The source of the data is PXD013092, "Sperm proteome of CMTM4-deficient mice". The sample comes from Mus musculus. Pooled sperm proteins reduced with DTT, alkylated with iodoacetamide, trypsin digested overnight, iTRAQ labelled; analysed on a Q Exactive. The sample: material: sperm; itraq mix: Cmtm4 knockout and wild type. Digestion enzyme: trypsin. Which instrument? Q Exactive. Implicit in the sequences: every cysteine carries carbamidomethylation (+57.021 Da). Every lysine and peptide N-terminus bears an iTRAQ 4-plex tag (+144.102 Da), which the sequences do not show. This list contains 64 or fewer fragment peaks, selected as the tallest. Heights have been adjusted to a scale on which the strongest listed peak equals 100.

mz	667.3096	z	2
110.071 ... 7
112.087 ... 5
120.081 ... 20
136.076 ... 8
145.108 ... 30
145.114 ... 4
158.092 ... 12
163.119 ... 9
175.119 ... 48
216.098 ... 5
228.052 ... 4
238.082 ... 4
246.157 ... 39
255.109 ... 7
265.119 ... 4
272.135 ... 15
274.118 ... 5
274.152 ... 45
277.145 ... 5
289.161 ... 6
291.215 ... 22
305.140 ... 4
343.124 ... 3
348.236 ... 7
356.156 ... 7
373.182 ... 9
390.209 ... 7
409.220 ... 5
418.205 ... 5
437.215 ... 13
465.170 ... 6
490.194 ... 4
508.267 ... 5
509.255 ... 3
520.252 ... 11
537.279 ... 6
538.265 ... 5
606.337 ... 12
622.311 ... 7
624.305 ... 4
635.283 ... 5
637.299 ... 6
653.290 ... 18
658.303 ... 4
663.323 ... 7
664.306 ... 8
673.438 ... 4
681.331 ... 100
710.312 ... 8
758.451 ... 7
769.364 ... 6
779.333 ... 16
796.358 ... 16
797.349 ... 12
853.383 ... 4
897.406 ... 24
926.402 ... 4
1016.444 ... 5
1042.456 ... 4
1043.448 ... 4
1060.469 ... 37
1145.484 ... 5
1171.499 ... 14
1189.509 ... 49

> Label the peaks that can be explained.
112.087 Imm-R-NH3, 120.081 Imm-F, 136.076 Imm-Y, 145.108 tag ion, 158.092 y1-NH3, 175.119 y1, 216.098 internal TN, 246.157 a1, 265.119 internal YT, 272.135 y2-NH3, 274.152 b1, 289.161 y2, 373.182 y3-NH3, 390.209 y3, 409.220 a2, 437.215 b2, 520.252 b3-H2O, 537.279 y4, 538.265 b3, 624.305 y5, 635.283 b4-H2O, 653.290 b4, 658.303 parent-H2O++, 663.323 y6-H2O, 664.306 y6-NH3, 681.331 y6, 710.312 b5, 779.333 b6-H2O, 796.358 y7, 797.349 b6, 897.406 y8, 926.402 b7-H2O, 1042.456 y9-H2O, 1043.448 y9-NH3, 1060.469 y9

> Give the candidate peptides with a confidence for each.
EYTDGSFTNR
Reliability: 0.99

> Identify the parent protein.
Ceruloplasmin (Cp, Q61147), residues 426 to 435.

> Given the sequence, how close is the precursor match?
The expected m/z is 667.3107, making the error -1.6 ppm.

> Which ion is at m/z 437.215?
m/z 437.215 represents b2, namely the first 2 residues (EY), charge 1+.